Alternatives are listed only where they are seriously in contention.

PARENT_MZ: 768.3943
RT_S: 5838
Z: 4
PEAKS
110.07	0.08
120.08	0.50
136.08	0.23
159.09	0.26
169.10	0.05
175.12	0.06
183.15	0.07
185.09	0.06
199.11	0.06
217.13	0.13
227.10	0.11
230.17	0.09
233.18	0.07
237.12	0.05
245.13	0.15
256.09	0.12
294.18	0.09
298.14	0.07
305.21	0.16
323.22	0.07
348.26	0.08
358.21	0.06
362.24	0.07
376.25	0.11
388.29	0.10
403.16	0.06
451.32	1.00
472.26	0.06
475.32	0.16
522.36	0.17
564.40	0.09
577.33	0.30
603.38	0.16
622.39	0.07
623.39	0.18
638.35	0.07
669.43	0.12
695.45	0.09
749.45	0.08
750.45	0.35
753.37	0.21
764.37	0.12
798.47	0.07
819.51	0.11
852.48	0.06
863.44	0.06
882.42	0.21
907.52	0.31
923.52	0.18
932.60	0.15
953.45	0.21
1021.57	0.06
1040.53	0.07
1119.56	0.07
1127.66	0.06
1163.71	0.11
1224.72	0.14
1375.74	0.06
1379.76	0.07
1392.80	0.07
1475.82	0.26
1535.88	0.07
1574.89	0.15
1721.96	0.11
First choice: (+304.21)-AFDDEAPEPEAAPSLWEIEFAK(+304.21)
P(correct): 0.90
Calculated monoisotopic mass: 3069.5468 Da
Error: +0.4 ppm
Intensity explained: 37%
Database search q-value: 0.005
Precursor neutral mass: 3069.548 Da
Ion assignments:
ion	m/z
immonium F	120.08
immonium W	159.09
int. EAP	298.14
tag ion	305.21
a1+	348.26
b1+	376.25
y1+	451.32
y2+	522.36
b3+	638.35
y3+	669.43
b4+	753.37
y4+	798.47
b5+	882.42
b6+	953.45

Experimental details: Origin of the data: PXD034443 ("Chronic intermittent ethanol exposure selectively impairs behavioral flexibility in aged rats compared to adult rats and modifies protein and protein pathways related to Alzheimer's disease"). The material is from Rattus norvegicus. The sample: material: hippocampus; time: aged (70 weeks old at start); tmt mix: ethanol gavage and water gavage rats; fraction: 18. The proteins had been digested by trypsin. Acquisition was done on Q Exactive HF.